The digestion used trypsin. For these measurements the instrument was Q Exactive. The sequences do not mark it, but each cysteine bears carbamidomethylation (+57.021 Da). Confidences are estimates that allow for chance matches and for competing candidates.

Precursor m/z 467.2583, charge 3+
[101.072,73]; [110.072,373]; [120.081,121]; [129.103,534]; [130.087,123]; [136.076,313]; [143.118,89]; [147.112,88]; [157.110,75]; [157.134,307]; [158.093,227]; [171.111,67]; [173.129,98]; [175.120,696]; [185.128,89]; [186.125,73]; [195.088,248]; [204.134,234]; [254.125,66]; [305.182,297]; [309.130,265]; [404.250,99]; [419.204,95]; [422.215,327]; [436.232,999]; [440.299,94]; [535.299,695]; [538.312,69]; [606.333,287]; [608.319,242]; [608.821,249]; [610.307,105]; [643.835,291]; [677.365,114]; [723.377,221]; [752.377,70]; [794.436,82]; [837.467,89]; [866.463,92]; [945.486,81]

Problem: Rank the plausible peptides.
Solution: LANRGPNAAVGGFR
Confidence in the match: 0.99
Alternative assignments: nothing close

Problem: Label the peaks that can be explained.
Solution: y4 (436.232), y1 (175.120), y5 (535.299), a2 (157.134), b6(2+) (305.182), y13(2+) (643.835), y6 (606.333), y12(2+) M+1 (608.821), y12(2+) (608.319), y1-17 (158.093), b7 (723.377), imm(F) (120.081), y7 (677.365), y4-17 (419.204), int AV-28 (143.118), b2 (185.128), b8 (794.436), y10 (945.486), int AV (171.111)